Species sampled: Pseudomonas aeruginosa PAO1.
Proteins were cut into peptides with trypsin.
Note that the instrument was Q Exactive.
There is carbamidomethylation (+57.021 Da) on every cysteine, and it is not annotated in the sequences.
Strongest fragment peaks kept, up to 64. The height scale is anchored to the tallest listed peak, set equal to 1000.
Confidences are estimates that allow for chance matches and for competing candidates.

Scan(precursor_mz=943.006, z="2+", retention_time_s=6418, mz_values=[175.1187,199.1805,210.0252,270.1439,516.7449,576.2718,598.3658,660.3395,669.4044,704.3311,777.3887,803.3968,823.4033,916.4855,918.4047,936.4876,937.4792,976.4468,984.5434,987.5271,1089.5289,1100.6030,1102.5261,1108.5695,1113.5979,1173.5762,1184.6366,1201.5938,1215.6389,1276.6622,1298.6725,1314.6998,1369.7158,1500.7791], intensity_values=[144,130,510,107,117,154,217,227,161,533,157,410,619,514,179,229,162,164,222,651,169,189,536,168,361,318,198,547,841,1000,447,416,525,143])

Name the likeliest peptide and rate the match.
LLGTGEVDIALVQSGQER (confidence 99%)

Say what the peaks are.
y1 (175.12) | a2 (199.18) | y5 (576.27) | y6 (704.33) | y7 (803.40) | y8 (916.49) | y9 (987.53) | y10 (1100.60) | y11 (1215.64) | y12 (1314.70) | y14 (1500.78)

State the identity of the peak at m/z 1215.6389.
The signal at m/z 1215.6389 corresponds to y11, namely the last 11 residues (DIALVQSGQER), charge 1+.